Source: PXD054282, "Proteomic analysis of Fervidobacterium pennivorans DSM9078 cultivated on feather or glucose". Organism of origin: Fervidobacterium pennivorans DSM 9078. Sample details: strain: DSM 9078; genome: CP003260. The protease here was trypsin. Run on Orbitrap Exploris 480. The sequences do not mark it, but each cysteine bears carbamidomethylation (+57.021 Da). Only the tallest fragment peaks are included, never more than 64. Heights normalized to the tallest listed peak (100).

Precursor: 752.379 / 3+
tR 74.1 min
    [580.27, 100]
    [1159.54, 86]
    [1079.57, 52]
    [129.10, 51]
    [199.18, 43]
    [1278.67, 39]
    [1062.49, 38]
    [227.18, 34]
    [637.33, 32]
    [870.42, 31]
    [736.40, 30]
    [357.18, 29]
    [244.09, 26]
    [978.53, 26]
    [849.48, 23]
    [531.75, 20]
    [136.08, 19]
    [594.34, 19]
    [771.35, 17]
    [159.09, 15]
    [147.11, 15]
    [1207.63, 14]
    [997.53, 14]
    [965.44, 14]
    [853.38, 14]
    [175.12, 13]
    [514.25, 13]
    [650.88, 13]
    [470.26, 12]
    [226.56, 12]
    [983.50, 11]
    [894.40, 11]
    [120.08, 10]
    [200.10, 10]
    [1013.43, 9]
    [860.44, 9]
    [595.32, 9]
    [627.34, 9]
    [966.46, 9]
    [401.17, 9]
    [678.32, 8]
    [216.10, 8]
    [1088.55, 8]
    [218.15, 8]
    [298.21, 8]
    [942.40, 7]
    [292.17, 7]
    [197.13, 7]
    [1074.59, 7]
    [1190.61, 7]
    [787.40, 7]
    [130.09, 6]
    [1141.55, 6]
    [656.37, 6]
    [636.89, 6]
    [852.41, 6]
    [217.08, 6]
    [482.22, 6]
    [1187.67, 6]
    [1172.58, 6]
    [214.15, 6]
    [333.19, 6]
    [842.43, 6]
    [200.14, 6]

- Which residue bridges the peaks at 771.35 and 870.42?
  The distance between the peaks is 99.07, which fits the residue mass of valine (V), 99.07.

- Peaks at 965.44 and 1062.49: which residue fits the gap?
  Delta = 97.05; match: proline (P) (residue mass 97.05).

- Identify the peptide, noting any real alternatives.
  NELIGDEVIIPPATDCQTAAK
Estimated probability: 99%

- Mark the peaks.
  147.11 = y_1+, 218.15 = y_2+, 678.32 = y_6+, 894.40 = y_8+, 965.44 = y_9+, 1062.49 = y_10+, 531.75 = y_10++, 1159.54 = y_11+, 580.27 = y_11++, 244.09 = b_2+, 357.18 = b_3+, 470.26 = b_4+, 771.35 = b_7+, 870.42 = b_8+, 983.50 = b_9+, 129.10 = y_1-H2O+, 130.09 = y_1-NH3+, 200.14 = y_2-H2O+, 852.41 = b_8-H2O+, 216.10 = a_2+, 842.43 = a_8+, 199.18 = int(LI-CO), 217.08 = int(TD), 227.18 = int(LI), 401.17 = int(GDEV)